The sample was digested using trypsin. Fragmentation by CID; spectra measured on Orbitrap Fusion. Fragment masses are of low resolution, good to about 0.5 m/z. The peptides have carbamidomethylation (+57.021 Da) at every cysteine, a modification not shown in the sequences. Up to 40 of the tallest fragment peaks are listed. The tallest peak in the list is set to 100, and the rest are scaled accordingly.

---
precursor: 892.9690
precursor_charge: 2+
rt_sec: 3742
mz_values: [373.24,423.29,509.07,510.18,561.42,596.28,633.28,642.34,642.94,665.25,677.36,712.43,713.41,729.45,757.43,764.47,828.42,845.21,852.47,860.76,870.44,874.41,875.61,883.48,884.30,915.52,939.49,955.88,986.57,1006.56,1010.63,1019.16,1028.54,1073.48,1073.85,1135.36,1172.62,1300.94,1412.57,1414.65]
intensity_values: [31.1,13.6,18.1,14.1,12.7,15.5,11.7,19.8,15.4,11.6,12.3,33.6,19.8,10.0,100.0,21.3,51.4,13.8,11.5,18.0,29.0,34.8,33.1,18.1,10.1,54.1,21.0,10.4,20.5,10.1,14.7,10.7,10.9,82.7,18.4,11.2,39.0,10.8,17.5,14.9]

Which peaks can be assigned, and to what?
373.24 [y3], 561.42 [y5], 757.43 [y7], 828.42 [y8], 915.52 [y9], 986.57 [y10], 1073.48 [y11], 1172.62 [y12], 1414.65 [y14], 764.47 [y15 2+], 712.43 [b7], 870.44 [b9], 1028.54 [b11], 642.34 [y6-H2O], 596.28 [b6-NH3], 852.47 [b9-H2O], 939.49 [b10-H2O], 1010.63 [b11-H2O], 713.41 [b7 M+1]

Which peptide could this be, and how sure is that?
- SAVLNQVSASAPVSTPEK, 99%

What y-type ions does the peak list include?
y3, y5, y7, y8, y9, y10, y11, y12, y14 and y15.

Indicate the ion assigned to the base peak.
mz=757.43; ion=y7; description=the last 7 residues (PVSTPEK), charge 1+

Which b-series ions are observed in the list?
b7, b9 and b11.